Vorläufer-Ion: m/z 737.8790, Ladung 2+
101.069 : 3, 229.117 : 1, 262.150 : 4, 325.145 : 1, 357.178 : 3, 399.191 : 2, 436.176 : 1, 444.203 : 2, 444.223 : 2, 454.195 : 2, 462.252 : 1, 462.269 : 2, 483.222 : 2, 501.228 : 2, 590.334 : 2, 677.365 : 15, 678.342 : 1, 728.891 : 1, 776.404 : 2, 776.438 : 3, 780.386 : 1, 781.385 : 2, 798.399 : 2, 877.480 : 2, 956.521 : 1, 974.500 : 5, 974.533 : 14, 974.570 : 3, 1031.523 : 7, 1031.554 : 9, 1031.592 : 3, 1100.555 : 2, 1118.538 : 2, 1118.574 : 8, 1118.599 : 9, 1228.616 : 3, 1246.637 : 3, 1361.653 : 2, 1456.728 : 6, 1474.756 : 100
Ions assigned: 229.117 [b2], 262.150 [y2], 357.178 [b3], 444.203 [b4], 462.269 [y4], 483.222 [b5-H2O], 501.228 [b5], 590.334 [y5], 677.365 [y6], 776.438 [y7], 780.386 [b8-H2O], 781.385 [b8-NH3], 798.399 [b8], 877.480 [y8], 956.521 [y9-H2O], 974.533 [y9], 1031.554 [y10], 1100.555 [y11-H2O], 1118.574 [y11], 1228.616 [y12-H2O], 1246.637 [y12], 1361.653 [y13], 1474.756 [parent]
Interpretation: LDQSGPTVSQTVSR, almost certain
PTMs: none | Formula: C60H103N19O24 | Calculated monoisotopic mass: 1473.7423 Da | Precursor mass error: +0.8 ppm | Bonds covered: 11 of 13 | Neutral mass: 1473.743 Da | Order not shown by the fragments: T11-V12, S13-R14

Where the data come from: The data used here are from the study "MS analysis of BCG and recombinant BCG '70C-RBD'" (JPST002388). The sample: organism: Mycobacterium bovis BCG; medium: Sauton medium; extract: SDS-PAGE gel band, in-gel trypsin digest. The proteins underwent trypsin digestion. Tandem mass spectra were obtained on TripleTOF 5600.